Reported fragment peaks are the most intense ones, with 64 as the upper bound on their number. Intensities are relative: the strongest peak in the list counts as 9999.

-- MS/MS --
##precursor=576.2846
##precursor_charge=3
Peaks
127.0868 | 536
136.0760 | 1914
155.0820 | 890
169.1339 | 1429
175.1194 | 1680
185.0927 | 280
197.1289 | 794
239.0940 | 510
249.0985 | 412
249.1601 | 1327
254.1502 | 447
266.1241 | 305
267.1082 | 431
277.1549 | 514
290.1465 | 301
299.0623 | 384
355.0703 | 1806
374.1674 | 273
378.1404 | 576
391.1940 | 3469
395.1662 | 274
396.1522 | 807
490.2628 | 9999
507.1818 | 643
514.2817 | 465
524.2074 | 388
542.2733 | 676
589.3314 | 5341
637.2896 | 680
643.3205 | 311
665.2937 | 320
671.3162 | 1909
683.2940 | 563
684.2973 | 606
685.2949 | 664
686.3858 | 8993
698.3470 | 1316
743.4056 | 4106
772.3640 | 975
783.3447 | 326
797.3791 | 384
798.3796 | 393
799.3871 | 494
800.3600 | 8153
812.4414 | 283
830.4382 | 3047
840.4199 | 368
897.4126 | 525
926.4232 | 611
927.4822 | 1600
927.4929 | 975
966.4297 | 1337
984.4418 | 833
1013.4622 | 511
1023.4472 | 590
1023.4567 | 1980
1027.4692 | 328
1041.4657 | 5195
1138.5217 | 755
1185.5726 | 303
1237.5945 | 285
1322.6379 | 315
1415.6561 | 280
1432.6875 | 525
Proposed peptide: YLQHEEPSGPVVTDR
Match probability: 99%
PTMs: none | Chemical formula: C75H115N21O26 | Calculated mass: 1725.8322 Da | Intensity explained: 84% | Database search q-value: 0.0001 | Protein: Ubiquitin carboxyl-terminal hydrolase (LOC113496165, A0A7E5VS59) | Residues whose order the peaks leave open: Y1-L2
Labelled peaks: {"GP-CO internal": 127.0868, "imm. Y": 136.0760, "GP internal": 155.0820, "PV-CO internal": 169.1339, "y1": 175.1194, "PS internal": 185.0927, "PV internal": 197.1289, "HE-H2O internal": 249.0985, "a2": 249.1601, "GPV internal": 254.1502, "QH internal": 266.1241, "HE internal": 267.1082, "b2": 277.1549, "y2": 290.1465, "y3-NH3": 374.1674, "HEE-H2O internal": 378.1404, "y3": 391.1940, "QHE internal": 395.1662, "HEE internal": 396.1522, "y4": 490.2628, "a4": 514.2817, "QHEE internal": 524.2074, "b4": 542.2733, "y5": 589.3314, "a5": 643.3205, "b5": 671.3162, "y6": 686.3858, "y7": 743.4056, "a6": 772.3640, "b6": 800.3600, "y8": 830.4382, "b7": 897.4126, "y9": 927.4929, "b8-H2O": 966.4297, "b8": 984.4418, "b9-H2O": 1023.4567, "b9": 1041.4657, "b10": 1138.5217, "y11": 1185.5726, "b11": 1237.5945, "y12": 1322.6379, "y13-H2O": 1432.6875}

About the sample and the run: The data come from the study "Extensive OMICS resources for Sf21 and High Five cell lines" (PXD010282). Species listed for the study: Spodoptera frugiperda and Trichoplusia ni. Recorded for this sample: strain: High Five; material: cells; extract: tryptic peptides, high pH reversed-phase prefractionated; method: MaxQuant Andromeda peak list, HCD FTMS. The protein sample was treated with trypsin for digestion. The peak lists were processed by MaxQuant, which moves fragments of known charge to their 1+ m/z.